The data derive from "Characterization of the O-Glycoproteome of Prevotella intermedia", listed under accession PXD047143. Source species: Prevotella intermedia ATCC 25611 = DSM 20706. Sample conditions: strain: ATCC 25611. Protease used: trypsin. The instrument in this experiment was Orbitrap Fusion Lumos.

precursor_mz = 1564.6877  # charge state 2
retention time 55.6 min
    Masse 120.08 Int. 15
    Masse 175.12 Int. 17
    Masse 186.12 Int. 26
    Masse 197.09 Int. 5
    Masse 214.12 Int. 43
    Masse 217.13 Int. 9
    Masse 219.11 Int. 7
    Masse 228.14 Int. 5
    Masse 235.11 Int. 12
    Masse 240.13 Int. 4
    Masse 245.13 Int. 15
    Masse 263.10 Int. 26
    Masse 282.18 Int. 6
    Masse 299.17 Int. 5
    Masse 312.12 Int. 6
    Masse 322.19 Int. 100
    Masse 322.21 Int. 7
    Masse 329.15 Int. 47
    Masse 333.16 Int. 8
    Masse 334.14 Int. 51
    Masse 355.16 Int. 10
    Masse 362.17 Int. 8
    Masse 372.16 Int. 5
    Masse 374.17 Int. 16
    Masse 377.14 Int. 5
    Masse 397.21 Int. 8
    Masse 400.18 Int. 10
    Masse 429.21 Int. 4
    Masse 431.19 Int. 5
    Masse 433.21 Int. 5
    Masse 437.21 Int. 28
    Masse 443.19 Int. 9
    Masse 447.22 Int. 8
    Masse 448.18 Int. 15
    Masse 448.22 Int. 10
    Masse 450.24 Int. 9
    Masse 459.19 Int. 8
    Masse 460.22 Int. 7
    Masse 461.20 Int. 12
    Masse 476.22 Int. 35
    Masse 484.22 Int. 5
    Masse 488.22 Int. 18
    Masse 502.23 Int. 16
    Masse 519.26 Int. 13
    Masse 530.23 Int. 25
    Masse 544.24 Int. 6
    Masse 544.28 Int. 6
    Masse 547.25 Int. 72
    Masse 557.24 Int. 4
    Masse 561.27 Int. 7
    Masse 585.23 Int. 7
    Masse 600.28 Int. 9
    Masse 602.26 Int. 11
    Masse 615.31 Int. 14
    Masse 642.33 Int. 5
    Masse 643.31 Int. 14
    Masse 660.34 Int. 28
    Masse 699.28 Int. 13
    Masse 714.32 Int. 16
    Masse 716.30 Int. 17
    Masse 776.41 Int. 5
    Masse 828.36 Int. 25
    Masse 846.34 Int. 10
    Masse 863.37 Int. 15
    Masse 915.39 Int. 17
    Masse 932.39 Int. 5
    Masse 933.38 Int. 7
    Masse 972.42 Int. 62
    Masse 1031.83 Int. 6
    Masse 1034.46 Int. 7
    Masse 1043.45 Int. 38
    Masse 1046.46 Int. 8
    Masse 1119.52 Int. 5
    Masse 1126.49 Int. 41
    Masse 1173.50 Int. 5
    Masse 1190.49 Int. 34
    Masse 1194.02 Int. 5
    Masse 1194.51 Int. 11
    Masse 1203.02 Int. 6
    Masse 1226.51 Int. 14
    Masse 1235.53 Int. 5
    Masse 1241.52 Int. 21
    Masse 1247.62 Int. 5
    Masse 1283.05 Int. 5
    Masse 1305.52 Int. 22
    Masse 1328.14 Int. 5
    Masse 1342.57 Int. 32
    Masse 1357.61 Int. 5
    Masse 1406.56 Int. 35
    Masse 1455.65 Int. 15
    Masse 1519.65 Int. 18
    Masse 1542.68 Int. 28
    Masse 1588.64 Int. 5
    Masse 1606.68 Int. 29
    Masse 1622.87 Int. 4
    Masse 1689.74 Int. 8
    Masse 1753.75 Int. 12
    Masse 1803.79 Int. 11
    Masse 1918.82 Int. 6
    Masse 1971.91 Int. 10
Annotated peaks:
* 175.12 = y1 +R
* 322.19 = y2 +F
* 437.21 = y3 +D
* 600.28 = y4 +Y
* 714.32 = y5 +N
* 828.36 = y6 +N
* 915.39 = y7 +S
* 972.42 = y8 +G
* 1043.45 = y9 +A
* 1190.49 = y10 +M[Oxidation]
* 1305.52 = y11 +D
* 1406.56 = y12 +T
* 1519.65 = y13 +L
* 1606.68 = y14 +S
* 1753.75 = y15 +F
* 214.12 = b2 +NV
* 329.15 = b3 +D
* 476.22 = b4 +F
* 547.25 = b5 +A
* 660.34 = b6 +L
* 1126.49 = y10-CH4SO
* 1241.52 = y11-CH4SO
* 1342.57 = y12-CH4SO
* 1455.65 = y13-CH4SO
* 1542.68 = y14-CH4SO
* 1803.79 = y16-CH4SO
* 1226.51 = y21-NH3 2+
* 1283.05 = y22-NH3 2+
* 197.09 = b2-NH3
* 312.12 = b3-NH3
* 459.19 = b4-NH3
* 530.23 = b5-NH3
* 642.33 = b6-H2O
* 643.31 = b6-NH3
* 1357.61 = b12-H2O
* 186.12 = a2
* 448.22 = a4
* 519.26 = a5
* 217.13 = internal PF-CO
* 219.11 = internal FA
* 235.11 = internal FS
* 245.13 = internal PF
* 263.10 = internal DF
* 282.18 = internal ALP
* 334.14 = internal DFA
* 362.17 = internal VDF
* 374.17 = internal PFE
* 433.21 = internal VDFA
* 447.22 = internal DFAL
* 488.22 = internal PFEN
* 602.26 = internal PFENN
* 716.30 = internal PFENNN
* 120.08 = F immonium
Best candidate: NVDFALPFENNNFSLTDM[Oxidation]AGSNNYDFR, 0.99
Modifications: oxidation on M18 | Elemental formula: C137H194N36O47S | Calculated monoisotopic mass: 3127.3618 Da | Intensity explained: 77% | Backbone bonds with an ion: 20 of 26 | Observed mass: 3127.361 Da | Order taken from the database: N1-V2, P7-N12